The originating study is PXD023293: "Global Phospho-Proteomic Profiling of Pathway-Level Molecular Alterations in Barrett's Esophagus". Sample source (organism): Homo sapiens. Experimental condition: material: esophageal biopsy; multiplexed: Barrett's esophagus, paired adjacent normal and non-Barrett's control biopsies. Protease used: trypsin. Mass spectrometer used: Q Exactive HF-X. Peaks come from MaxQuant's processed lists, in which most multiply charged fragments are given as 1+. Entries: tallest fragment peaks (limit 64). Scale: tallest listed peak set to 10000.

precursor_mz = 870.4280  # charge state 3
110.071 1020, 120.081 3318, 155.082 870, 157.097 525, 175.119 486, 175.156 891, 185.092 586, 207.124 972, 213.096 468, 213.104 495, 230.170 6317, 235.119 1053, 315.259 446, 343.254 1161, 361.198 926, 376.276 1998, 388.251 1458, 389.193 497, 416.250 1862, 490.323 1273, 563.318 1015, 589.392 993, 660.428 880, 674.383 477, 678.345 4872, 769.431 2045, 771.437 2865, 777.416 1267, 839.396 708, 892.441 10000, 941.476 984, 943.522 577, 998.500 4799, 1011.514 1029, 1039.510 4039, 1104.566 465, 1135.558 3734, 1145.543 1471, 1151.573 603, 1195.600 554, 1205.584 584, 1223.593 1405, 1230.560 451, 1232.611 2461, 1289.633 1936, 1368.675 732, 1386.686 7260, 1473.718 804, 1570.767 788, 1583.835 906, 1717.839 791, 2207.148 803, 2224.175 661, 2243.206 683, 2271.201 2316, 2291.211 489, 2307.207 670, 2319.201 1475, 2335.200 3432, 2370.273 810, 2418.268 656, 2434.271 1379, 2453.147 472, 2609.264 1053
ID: (+229.16)-WFDVDFPSPGPHGGDK(+229.16)ETY (high)
Modifications: a TMT 6/10/11-plex tag on the N-terminus and a TMT 6/10/11-plex tag on K16
Elemental formula: C116[13C]8H171N25[15N]2O35
Calculated mass: 2608.2640 Da
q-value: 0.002
Source protein: Mucin-5AC (MUC5AC, P98088)
Species: Homo sapiens
Ions assigned:
  110.071 immonium H
  120.081 immonium F
  155.082 int(PG)
  157.097 int(PS-28)
  185.092 int(PS)
  207.124 int(PH-28)
  230.170 cleaved tag
  235.119 int(PH)
  388.251 a1
  389.193 int(PGPH)
  416.250 b1
  563.318 b2
  678.345 b3
  769.431 y4
  777.416 b4
  892.441 b5
  941.476 y6
  998.500 y7
  1011.514 a6
  1039.510 b6
  1135.558 y8
  1195.600 a8
  1205.584 b8-18
  1223.593 b8
  1232.611 y9
  1289.633 y10
  1368.675 y11-18
  1386.686 y11
  1473.718 y12
  1570.767 y13
  1717.839 y14
  2609.264 precursor